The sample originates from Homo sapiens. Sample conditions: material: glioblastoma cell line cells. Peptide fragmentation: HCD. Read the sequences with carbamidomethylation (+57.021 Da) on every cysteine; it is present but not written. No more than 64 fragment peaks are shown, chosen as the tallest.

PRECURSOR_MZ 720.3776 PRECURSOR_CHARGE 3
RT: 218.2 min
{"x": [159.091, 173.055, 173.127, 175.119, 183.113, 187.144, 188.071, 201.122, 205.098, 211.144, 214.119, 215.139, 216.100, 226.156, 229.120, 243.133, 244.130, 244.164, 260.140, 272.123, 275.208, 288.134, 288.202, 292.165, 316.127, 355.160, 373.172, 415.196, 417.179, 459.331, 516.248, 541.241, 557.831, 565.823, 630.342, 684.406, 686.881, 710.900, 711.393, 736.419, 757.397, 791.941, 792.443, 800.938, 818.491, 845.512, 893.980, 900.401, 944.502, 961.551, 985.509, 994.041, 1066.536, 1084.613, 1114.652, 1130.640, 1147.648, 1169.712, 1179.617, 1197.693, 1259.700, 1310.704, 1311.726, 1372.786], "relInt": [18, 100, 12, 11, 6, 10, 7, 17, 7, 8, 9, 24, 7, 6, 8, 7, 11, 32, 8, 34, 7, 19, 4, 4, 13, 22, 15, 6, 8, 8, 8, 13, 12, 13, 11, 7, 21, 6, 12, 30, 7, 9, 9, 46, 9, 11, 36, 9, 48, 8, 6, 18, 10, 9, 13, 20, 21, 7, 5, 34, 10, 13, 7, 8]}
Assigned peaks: y(2) +KK 275.208 | y(4) +AL 459.331 | y(7) +EKE 845.512 | y(10) +GEV 1130.640 | y(10)++ 565.823 | y(11) +E 1259.700 | y(11)++ 630.342 | y(12) +L 1372.786 | y(12)++ 686.881 | y(13)++ +V 736.419 | y(14)++ +E 800.938 | y(15)++ +W 893.980 | y(16)++ +T 944.502 | y(17)++ +V 994.041 | b(1) +[+43.0058]-E 173.055 | b(2) +V 272.123 | b(3) +T 373.172 | y(14)-H2O++ 791.941 | y(14)-NH3++ 792.443 | y(17)-NH3++ 985.509 | b(3)-H2O 355.160 | b(4)-H2O 541.241 | a(2) 244.130 | VT-CO internal 173.127 | VT-H2O internal 183.113 | VT internal 201.122 | LE-CO internal 215.139 | EV internal 229.120 | LE internal 243.133 | TW-CO internal 260.140 | TW internal 288.134 | WE internal 316.127 | WEV internal 415.196 | TWE internal 417.179 | VTWE internal 516.248 | imm(W) 159.091
ID: [+43.0058]-EVTWEVLEGEVEKEALKK (prob. 99%)
Modified residues: carbamylation on the N-terminus; Precursor error: -2.2 ppm; Explained intensity: 69%; Order taken from the database: G9-V11, E12-E14, A15-L16